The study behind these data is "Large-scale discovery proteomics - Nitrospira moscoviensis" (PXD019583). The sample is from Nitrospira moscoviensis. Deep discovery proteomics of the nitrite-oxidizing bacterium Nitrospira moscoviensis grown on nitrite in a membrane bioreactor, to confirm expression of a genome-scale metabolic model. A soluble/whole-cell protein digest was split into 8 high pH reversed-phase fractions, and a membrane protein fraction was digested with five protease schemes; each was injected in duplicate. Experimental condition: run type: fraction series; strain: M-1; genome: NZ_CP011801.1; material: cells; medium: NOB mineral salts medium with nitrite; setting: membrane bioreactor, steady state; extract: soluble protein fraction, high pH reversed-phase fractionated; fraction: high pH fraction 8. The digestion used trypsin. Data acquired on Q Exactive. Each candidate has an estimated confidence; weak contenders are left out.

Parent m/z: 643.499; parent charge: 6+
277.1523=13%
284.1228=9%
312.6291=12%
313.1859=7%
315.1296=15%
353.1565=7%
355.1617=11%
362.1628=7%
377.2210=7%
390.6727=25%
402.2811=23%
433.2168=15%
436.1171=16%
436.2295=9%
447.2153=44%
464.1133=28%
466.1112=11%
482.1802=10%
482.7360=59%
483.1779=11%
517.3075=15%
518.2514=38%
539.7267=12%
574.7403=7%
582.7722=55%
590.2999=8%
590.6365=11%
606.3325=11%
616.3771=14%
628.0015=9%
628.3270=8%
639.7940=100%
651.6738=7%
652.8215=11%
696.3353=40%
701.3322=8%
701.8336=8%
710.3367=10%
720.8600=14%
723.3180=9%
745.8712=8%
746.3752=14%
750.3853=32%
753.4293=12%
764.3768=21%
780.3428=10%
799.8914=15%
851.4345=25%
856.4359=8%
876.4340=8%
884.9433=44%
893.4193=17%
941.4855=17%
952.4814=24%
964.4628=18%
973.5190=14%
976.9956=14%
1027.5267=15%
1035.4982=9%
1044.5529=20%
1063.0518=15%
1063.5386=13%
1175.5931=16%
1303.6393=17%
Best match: HAYHDVGLAAENLVLQATALGLASHQMAGYHVDKVR (prob. 99%)
Modifications: none
Formula: C170H267N51O50S
Theoretical neutral mass: 3854.9639 Da
Matched intensity: 76%
Bond coverage: 27 of 35
Protein match: Nitroreductase (NITMOv2_0027, A0A0K2G684)
Location: 104-139
Species: Nitrospira moscoviensis
Neutral mass: 3854.950 Da
Marked peaks: 312.6291 [b5++] | 313.1859 [internal-LQA] | 315.1296 [internal-AEN] | 353.1565 [b6-H2O++] | 362.1628 [b6++] | 377.2210 [y6++] | 390.6727 [b7++] | 402.2811 [y3+] | 447.2153 [b8++] | 482.7360 [b9++] | 517.3075 [y4+] | 518.2514 [b10++] | 582.7722 [b11++] | 590.2999 [y16+++] | 590.6365 [y16+++ isotope] | 616.3771 [y5+] | 628.0015 [y17+++] | 639.7940 [b12++] | 651.6738 [y18+++] | 696.3353 [b13++] | 720.8600 [y12++] | 723.3180 [b6+] | 745.8712 [b14++] | 746.3752 [b14++ isotope] | 753.4293 [y6+] | 764.3768 [y13++] | 780.3428 [b7+] | 799.8914 [y14++] | 856.4359 [y15++] | 876.4340 [y16-NH3++] | 884.9433 [y16++] | 893.4193 [b8+] | 941.4855 [y17++] | 952.4814 [b18++] | 964.4628 [b9+] | 973.5190 [y8+] | 976.9956 [y18++] | 1027.5267 [y19++] | 1035.4982 [b10+] | 1044.5529 [y9+] | 1063.0518 [y20++] | 1175.5931 [y10+] | 1303.6393 [y11+]